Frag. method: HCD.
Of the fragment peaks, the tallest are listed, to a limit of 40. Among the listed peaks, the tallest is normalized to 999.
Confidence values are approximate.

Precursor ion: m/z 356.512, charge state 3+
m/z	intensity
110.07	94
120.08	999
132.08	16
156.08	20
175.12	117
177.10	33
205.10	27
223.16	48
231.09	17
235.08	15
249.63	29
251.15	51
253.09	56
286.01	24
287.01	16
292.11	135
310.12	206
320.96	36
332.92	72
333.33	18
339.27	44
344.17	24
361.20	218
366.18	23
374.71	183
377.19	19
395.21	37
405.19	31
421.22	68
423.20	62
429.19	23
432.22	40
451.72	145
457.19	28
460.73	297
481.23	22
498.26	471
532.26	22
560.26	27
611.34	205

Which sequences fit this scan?
FGDHIHWR (firm)

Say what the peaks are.
| m/z | ion |
|---|---|
| 110.07 | Imm-H |
| 120.08 | Imm-F |
| 175.12 | y1 |
| 177.10 | a2 |
| 205.10 | b2 |
| 223.16 | int. HI-CO |
| 249.63 | y3++ |
| 251.15 | int. HI |
| 253.09 | int. DH |
| 310.12 | int. GDH |
| 344.17 | y2-NH3 |
| 361.20 | y2 |
| 366.18 | int. DHI |
| 374.71 | y5++ |
| 423.20 | int. GDHI |
| 429.19 | a4 |
| 432.22 | y6++ |
| 451.72 | y7-H2O++ |
| 457.19 | b4 |
| 460.73 | y7++ |
| 481.23 | y3-NH3 |
| 498.26 | y3 |
| 611.34 | y4 |